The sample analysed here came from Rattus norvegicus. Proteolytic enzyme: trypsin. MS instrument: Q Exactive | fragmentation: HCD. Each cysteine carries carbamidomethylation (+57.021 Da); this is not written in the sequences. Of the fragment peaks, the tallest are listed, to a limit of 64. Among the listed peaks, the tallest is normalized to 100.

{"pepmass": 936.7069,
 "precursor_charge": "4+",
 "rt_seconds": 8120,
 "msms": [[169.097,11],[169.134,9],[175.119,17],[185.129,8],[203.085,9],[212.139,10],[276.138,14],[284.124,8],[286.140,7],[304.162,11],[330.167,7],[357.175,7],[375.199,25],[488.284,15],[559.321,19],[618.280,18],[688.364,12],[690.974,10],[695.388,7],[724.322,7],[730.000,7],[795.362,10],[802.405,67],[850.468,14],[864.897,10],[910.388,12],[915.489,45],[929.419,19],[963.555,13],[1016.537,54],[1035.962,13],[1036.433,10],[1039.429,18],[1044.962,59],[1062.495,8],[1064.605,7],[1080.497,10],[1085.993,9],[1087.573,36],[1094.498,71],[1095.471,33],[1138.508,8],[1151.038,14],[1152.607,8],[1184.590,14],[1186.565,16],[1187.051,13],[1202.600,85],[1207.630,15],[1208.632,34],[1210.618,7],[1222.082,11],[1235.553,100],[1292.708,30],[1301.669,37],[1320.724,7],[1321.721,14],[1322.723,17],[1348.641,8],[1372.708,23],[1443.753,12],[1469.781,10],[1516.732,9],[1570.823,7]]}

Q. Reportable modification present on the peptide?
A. Yes. Modification(s): oxidation on M1.

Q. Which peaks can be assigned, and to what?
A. 175.119 is y1, 185.129 is internal LA, 212.139 is b2-CH4SO, 276.138 is b2, 286.140 is internal AVD, 304.162 is y2, 357.175 is internal INE, 375.199 is y3, 488.284 is y4, 559.321 is y5, 618.280 is b11²⁺, 688.364 is y6, 730.000 is b21³⁺, 802.405 is y7, 864.897 is b16²⁺, 915.489 is y8, 929.419 is b17²⁺, 1016.537 is y9, 1035.962 is b20-H2O²⁺, 1044.962 is b20²⁺, 1062.495 is b31³⁺, 1085.993 is b21-NH3²⁺, 1087.573 is y10, 1094.498 is b21²⁺, 1151.038 is b22²⁺, 1184.590 is y11-H2O, 1186.565 is b23²⁺, 1202.600 is y11, 1222.082 is b24²⁺, 1235.553 is b11, 1301.669 is y12, 1348.641 is b12, 1372.708 is y13, 1443.753 is y14

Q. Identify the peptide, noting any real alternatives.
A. M[+15.9949]KPEFESAAEVLHGDAESSGVLAAVDATINEALAER, 0.99

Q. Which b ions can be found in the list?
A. b2, b11, b12, b16, b17, b20, b21, b22, b23, b24 and b31.

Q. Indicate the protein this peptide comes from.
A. Protein disulfide-isomerase A5 (Pdia5, Q5I0H9), residues 309 to 344.

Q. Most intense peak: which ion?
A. m/z 1235.553 is assigned as b11, that is, the first 11 residues (MKPEFESAAEV), charge 1+.